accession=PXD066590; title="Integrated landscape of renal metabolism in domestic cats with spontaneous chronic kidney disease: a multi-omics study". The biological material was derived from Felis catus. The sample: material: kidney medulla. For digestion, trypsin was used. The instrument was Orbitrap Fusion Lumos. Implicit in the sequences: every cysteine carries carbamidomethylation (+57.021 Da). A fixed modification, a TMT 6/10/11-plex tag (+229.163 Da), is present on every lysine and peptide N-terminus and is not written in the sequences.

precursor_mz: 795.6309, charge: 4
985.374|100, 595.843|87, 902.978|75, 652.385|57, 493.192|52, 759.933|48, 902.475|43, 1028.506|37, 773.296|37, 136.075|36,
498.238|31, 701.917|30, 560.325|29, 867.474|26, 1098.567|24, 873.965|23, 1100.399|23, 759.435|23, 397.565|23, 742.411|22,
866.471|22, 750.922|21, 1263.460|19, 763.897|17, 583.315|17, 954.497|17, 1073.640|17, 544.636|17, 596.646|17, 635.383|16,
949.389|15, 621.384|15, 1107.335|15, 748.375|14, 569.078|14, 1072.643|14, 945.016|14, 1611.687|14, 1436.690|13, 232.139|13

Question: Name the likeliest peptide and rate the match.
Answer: ALVRPSEHALVDNDGLYDPDCDHEGR - very strong

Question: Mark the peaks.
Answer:
136.08 Y immonium
232.14 y2
397.57 b9³⁺
493.19 y8²⁺
498.24 y4
544.64 b13³⁺
560.33 b8²⁺
595.84 b9²⁺
652.39 b10²⁺
701.92 b11²⁺
750.92 b12-NH3²⁺
759.44 b12²⁺
773.30 y6
873.97 b14²⁺
902.48 b15²⁺
902.98 b15²⁺+i
985.37 y8
1100.40 y9
1263.46 y10

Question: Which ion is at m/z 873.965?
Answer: m/z 873.965 is labelled b14²⁺, which refers to the first 14 residues (ALVRPSEHALVDND), charge 2+.

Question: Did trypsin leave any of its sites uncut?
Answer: No, none.

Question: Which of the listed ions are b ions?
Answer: b8, b9, b10, b11, b12, b13, b14 and b15.